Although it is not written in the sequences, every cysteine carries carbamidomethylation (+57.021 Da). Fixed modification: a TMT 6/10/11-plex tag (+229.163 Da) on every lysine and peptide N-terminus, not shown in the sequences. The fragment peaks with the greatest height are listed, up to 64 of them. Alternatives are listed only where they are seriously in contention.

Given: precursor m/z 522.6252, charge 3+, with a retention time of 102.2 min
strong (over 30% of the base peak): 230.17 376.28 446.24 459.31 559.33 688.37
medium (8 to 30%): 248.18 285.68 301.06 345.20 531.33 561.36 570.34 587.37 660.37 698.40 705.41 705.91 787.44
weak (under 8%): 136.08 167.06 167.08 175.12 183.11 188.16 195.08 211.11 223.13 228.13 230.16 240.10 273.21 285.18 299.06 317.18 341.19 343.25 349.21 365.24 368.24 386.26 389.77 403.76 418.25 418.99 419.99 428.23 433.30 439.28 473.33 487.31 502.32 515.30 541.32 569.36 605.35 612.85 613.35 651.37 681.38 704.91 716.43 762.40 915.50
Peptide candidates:
#1 DTIEVQQM[+15.9949]K [99%]
Elemental formula: C61[13C]8H118N14[15N]2O22S | Precursor error: +0.1 ppm | Intensity explained: 63% | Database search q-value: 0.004 | Precursor neutral mass: 1564.854 Da | Specificity: one end was not made by the enzyme
Labelled peaks:
y1+: 376.28
y3+: 651.37
b1+: 345.20
b2+: 446.24
b3+: 559.33
b4+: 688.37
b5+: 787.44
b6+: 915.50
y2-CH4SO+: 459.31
y3-CH4SO+: 587.37
y4-NH3+: 762.40
b2-H2O+: 428.23
b3-H2O+: 541.32
a2+: 418.25
a3+: 531.33
a4+: 660.37
internal-VQ: 228.13
cleaved tag: 230.17

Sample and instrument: The sample was prepared from Homo sapiens. The sample was digested using trypsin. These are HCD spectra acquired on Q Exactive.